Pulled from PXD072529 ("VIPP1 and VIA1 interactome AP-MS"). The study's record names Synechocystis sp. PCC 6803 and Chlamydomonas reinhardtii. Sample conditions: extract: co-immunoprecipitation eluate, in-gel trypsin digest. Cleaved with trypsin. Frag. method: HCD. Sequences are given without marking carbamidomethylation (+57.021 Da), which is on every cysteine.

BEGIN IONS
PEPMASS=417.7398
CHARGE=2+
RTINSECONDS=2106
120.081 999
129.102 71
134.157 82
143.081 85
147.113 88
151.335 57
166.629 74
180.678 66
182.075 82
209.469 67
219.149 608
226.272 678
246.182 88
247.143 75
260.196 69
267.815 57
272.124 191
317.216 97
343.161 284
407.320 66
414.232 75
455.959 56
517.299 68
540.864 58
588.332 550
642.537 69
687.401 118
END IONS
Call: FVAAEAVK [0.99]
Modified residues: none
Chemical formula: C39H63N9O11
Precursor mass error: +0.4 ppm
Cleavages seen: 6 of 7
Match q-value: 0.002
From protein: Uncharacterized protein (CHLRE_10g439900v5, A0A2K3DAF7)
Residues: 744-751
Protein's organism: Chlamydomonas reinhardtii
Order taken from the database: A4-E5
Assigned peaks:
120.08 immonium F
129.10 y1-H2O+
143.08 int(AA)
147.11 y1+
219.15 a2+
246.18 y2+
247.14 b2+
272.12 int(AAE)
317.22 y3+
343.16 int(AAEA)
517.30 y5+
588.33 y6+
687.40 y7+